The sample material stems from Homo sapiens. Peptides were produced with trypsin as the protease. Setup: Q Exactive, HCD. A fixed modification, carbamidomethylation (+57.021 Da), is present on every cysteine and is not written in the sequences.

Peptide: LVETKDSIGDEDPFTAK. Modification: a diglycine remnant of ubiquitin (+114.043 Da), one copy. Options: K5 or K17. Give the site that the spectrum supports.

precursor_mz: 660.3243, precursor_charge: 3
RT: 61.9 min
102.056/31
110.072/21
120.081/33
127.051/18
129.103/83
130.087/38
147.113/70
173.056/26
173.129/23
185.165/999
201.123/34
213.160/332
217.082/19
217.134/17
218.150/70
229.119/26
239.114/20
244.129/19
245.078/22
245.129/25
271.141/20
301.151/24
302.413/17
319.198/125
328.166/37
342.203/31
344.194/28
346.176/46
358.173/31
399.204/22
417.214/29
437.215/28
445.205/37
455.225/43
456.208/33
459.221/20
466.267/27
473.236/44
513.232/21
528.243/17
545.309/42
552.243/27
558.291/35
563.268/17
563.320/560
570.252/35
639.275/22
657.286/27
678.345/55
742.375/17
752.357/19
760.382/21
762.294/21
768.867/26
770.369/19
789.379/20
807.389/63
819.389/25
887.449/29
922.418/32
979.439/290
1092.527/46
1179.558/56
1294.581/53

site: K5 | peptide: LVETK[GG]DSIGDEDPFTAK. Supporting ion data: y3 at 319.198, y5 at 563.320 and y9 at 979.439. Fit: K5, not K17.

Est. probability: 99%
Peak identities:
147.113 y1
218.150 y2
319.198 y3
466.267 y4
563.320 y5
678.345 y6
807.389 y7
922.418 y8
979.439 y9
1092.527 y10
1179.558 y11
1294.581 y12
768.867 y13 2+
819.389 y14 2+
213.160 b2
342.203 b3
887.449 b7
129.103 y1-H2O
130.087 y1-NH3
201.123 y2-NH3
545.309 y5-H2O
789.379 y7-H2O
185.165 a2
173.056 internal GD
217.082 internal DE-CO
217.134 internal PF-CO
229.119 internal VE
245.078 internal DE
245.129 internal PF
328.166 internal PFT-H2O
344.194 internal TK[GG]
346.176 internal PFT
358.173 internal K[GG]D
417.214 internal PFTA
445.205 internal K[GG]DS
455.225 internal ETK[GG]-H2O
459.221 internal TK[GG]D
473.236 internal ETK[GG]
558.291 internal K[GG]DSI
102.056 Imm-E
120.081 Imm-F